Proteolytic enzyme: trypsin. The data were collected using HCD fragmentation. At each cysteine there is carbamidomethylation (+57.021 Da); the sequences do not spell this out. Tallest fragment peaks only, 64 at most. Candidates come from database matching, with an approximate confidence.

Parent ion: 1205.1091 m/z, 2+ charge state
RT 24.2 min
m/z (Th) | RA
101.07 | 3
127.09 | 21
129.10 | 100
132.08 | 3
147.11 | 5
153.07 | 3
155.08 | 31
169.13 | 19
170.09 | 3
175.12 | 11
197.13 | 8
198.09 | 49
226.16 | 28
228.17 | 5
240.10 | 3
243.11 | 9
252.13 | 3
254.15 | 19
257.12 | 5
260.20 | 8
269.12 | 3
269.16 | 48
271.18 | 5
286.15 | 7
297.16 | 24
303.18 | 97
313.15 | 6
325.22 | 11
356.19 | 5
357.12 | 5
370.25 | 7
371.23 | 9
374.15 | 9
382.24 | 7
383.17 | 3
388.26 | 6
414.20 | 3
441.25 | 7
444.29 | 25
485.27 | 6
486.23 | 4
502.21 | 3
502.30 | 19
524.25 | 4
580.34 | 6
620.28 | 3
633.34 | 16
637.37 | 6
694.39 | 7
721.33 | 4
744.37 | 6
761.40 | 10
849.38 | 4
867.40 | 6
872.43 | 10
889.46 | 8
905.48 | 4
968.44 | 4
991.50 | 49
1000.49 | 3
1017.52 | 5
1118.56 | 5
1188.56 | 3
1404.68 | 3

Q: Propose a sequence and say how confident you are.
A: [Carbamyl]-GPVKPTGGPGGGGTQTQQQMNQLK
Probability: 95%
Other contenders: GPVK[Carbamyl]PTGGPGGGGTQTQQQMNQLK [5%]
The doubt is over which residue is modified.

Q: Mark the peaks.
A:
| m/z | ion |
|---|---|
| 101.07 | imm(Q) |
| 129.10 | y1-H2O |
| 147.11 | y1 |
| 170.09 | a2 |
| 198.09 | b2 |
| 260.20 | y2 |
| 269.12 | int GGPG |
| 269.16 | a3 |
| 297.16 | b3 |
| 313.15 | int PTGG |
| 325.22 | int PVK |
| 356.19 | int NQL |
| 370.25 | y3-H2O |
| 371.23 | y3-NH3 |
| 374.15 | int QMN |
| 388.26 | y3 |
| 485.27 | y4-NH3 |
| 486.23 | int QTQQ |
| 502.21 | int QQMN |
| 502.30 | y4 |
| 580.34 | int PVKPTG |
| 633.34 | y5 |
| 744.37 | y6-NH3 |
| 761.40 | y6 |
| 872.43 | y7-NH3 |
| 889.46 | y7 |
| 1000.49 | y8-NH3 |
| 1017.52 | y8 |
| 1118.56 | y9 |
| 1404.68 | y12 |

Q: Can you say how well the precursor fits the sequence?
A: Using the theoretical m/z of 1205.1006, one obtains an error of +7.0 ppm.

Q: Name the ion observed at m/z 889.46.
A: Assignment for m/z 889.46: y7, i.e. the last 7 residues (QQMNQLK), charge 1+.

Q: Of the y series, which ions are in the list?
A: y1, y2, y3, y4, y5, y6, y7, y8, y9 and y12.

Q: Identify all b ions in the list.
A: b2 and b3.